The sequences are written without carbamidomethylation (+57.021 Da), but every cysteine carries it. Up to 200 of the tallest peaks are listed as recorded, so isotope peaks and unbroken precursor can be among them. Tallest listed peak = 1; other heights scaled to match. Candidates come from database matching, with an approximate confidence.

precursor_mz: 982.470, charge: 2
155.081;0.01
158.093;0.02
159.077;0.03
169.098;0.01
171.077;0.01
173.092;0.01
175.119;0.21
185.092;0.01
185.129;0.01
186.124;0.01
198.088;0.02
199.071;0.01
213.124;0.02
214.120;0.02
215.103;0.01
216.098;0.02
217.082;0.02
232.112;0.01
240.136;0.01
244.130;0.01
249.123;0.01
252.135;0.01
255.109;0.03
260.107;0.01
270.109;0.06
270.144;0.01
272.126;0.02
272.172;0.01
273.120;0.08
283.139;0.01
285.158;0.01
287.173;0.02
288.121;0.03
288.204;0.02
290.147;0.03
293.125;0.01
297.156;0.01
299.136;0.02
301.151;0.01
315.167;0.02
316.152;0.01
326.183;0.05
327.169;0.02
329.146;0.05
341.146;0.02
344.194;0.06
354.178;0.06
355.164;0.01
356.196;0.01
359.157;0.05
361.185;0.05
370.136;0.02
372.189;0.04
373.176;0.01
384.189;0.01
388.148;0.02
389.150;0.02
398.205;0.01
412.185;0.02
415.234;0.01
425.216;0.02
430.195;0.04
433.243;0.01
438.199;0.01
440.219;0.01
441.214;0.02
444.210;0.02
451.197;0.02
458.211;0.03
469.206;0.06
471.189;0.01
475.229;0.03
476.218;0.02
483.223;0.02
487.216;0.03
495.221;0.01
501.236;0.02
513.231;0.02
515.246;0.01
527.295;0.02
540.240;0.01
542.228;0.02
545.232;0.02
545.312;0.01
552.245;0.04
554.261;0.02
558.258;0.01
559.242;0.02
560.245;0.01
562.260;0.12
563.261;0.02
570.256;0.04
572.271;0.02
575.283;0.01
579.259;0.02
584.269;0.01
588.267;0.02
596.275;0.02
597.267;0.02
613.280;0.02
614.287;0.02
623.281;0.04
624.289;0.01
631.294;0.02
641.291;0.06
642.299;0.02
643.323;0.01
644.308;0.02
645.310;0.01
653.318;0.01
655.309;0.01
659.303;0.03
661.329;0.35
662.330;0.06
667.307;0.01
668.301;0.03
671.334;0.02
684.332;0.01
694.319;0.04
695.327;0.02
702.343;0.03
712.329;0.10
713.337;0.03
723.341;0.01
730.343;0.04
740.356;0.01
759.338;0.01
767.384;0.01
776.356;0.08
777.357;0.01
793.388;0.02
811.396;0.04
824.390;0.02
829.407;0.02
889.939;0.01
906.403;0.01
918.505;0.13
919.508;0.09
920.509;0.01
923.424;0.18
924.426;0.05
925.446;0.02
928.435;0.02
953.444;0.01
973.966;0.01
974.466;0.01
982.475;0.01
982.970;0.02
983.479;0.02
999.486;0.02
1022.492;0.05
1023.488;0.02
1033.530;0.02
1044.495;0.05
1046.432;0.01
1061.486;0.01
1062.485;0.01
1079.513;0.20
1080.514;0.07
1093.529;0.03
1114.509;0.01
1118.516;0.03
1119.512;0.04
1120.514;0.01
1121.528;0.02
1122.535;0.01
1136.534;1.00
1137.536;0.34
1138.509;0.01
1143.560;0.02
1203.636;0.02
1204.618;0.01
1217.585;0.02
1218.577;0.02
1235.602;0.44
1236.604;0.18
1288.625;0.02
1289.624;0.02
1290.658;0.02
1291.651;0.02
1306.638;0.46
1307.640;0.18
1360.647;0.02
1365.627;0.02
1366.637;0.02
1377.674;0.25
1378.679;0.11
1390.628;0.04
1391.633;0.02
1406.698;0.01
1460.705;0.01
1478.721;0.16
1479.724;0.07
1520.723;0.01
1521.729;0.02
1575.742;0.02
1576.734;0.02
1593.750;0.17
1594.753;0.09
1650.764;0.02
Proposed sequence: DAKEDDSGLDPYIQELR
Posterior probability: 90%
Modifications: none
Monoisotopic mass: 1962.9171 Da
Explained intensity: 8%
Cleavages seen: 9 of 16
From protein: Uroporphyrinogen-III synthase (Uros, P51163)
Protein positions: 8-24
Precursor neutral mass: 1962.925 Da
Peak labels:
158.09	y1-NH3
159.08	a2
175.12	y1
287.17	a3
288.20	y2
297.16	b3-H2O
315.17	b3
444.21	b4
527.30	y4-H2O
559.24	b5
918.51	y7
919.51	y7 13C
920.51	y7 13C2
1033.53	y8
1046.43	b10
1203.64	y10
1290.66	y11
1291.65	y11 13C
1520.72	y13
1521.73	y13 13C

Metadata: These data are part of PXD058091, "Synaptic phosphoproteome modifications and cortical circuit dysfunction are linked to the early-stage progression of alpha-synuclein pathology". Sample source (organism): Mus musculus. Sample details: strain: C57; material: sensorimotor cortex homogenate; treatment: alpha-synuclein preformed fibrils; time: 3 months post-injection; extract: phosphopeptide enrichment (PolyMAC). Digestion of the proteins employed trypsin. Spectra were recorded on Orbitrap Fusion Lumos using HCD fragmentation.